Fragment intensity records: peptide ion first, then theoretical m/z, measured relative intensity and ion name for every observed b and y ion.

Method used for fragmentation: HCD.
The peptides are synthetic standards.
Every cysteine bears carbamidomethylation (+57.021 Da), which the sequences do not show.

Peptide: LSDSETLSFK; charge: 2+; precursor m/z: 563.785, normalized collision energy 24
147.11	6	y1
201.12	48	b2
294.18	6	y2
316.15	10	b3
381.21	14	y3
403.18	4	b4
463.73	2	y8^2
494.30	5	y4
507.24	5	y9^2
532.22	3	b5
595.34	16	y5
633.27	2	b6
724.39	16	y6
811.42	40	y7
833.39	1	b8
926.45	100	y8
1013.48	96	y9

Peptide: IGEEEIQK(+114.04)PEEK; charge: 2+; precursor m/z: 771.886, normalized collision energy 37
147.11	7	y1
171.11	21	b2
276.16	21	y2
300.16	14	b3
405.20	6	y3
429.20	7	b4
502.25	100	y4
558.24	11	b5
744.39	38	y5
872.45	12	y6
985.53	16	y7
1114.57	8	y8
1429.68	3	y11

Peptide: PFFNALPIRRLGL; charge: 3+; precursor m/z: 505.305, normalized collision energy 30
132.10	5	y1
189.12	2	y2
245.13	13	b2
392.20	2	b3
412.78	3	y7^2
469.32	2	y8^2
504.84	6	y9^2
561.86	19	y10^2
577.28	2	b5
635.39	100	y11^2
708.93	89	y12^2

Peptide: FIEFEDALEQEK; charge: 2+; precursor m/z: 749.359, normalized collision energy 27
147.11	5	y1
261.16	79	b2
276.16	7	y2
390.20	38	b3
404.21	16	y3
533.26	27	y4
537.27	5	b4
554.76	3	y9^2
619.28	2	y10^2
646.34	20	y5
666.31	3	b5
675.82	3	y11^2
717.38	20	y6
781.34	2	b6
832.40	38	y7
852.38	4	b7
961.45	41	y8
965.46	2	b8
1108.52	67	y9
1237.56	100	y10
1350.64	4	y11

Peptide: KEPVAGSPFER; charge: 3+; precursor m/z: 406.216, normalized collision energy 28
175.12	14	y1
258.14	9	b2
263.16	6	b5^2
274.64	90	y4^2
291.67	2	b6^2
304.16	13	y2
318.16	6	y5^2
355.20	4	b3
451.23	50	y3
454.27	33	b4
525.30	10	b5
548.28	100	y4
582.32	32	b6
635.31	6	y5
669.36	11	b7
692.34	19	y6
763.37	4	y7

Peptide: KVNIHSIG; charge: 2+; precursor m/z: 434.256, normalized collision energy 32
189.12	36	y2
228.17	11	b2
296.68	100	b5^2
340.20	96	b6^2
413.21	68	y4
455.30	47	b4
592.36	60	b5
640.34	23	y6
679.39	51	b6
739.41	30	y7

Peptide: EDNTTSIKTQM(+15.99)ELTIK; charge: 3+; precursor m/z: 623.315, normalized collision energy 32
147.11	62	y1
245.08	25	b2
260.20	29	y2
361.24	21	y3
554.31	60	y9^2
603.37	10	y5
610.85	41	y10^2
654.37	100	y11^2
704.89	86	y12^2
750.41	12	y6
755.41	28	y13^2
812.43	21	y14^2
861.42	7	b15^2
878.47	10	y7
979.51	62	y8
1107.61	26	y9

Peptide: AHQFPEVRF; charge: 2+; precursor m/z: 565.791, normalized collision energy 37
166.09	2	y1
209.10	100	b2
322.19	4	y2
324.18	1	y5^2
337.16	33	b3
421.26	31	y3
483.25	3	b8^2
484.23	4	b4
530.27	8	y8^2
550.30	3	y4
647.35	57	y5
794.42	48	y6
922.48	67	y7

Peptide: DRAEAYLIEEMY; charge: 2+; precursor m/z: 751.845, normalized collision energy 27
182.08	47	y1
272.14	1	b2
313.12	60	y2
353.66	2	b6^2
410.20	20	b7^2
442.16	7	y3
466.75	46	b8^2
472.22	6	b4
531.27	51	b9^2
543.25	10	b5
571.21	8	y4
595.79	20	b10^2
684.29	4	y5
706.32	30	b6
797.37	2	y6
819.40	92	b7
932.48	98	b8
1061.53	51	b9
1190.57	100	b10
1321.61	14	b11

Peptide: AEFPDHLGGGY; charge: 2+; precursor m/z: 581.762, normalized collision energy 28
182.08	11	y1
201.09	65	b2
239.10	5	y2
296.12	2	y3
348.16	8	b3
353.15	3	y4
408.19	17	y8^2
466.23	2	y5
481.72	56	y9^2
603.29	8	y6
718.32	7	y7
810.38	2	b7
815.37	100	y8
867.40	2	b8
924.42	2	b9
962.44	50	y9
981.44	5	b10
1091.48	1	y10

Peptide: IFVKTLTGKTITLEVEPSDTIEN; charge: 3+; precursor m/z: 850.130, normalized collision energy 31
133.06	42	y1
261.16	82	b2
262.10	59	y2
360.23	30	b3
375.19	8	y3
488.32	13	b4
545.34	8	b10^2
589.37	18	b5
601.88	10	b11^2
652.40	10	b12^2
702.45	23	b6
708.94	17	b13^2
773.47	42	b14^2
775.35	32	y7
803.50	28	b7
823.00	48	b15^2
860.52	8	b8
887.52	100	b16^2
904.39	6	y8
936.05	7	b17^2
979.56	6	b18^2
988.62	11	b9
1037.08	30	b19^2
1087.60	31	b20^2
1089.67	6	b10
1144.14	3	b21^2
1202.75	11	b11
1303.80	8	b12
1416.88	11	b13
1545.93	7	b14
1644.99	8	b15
1774.04	15	b16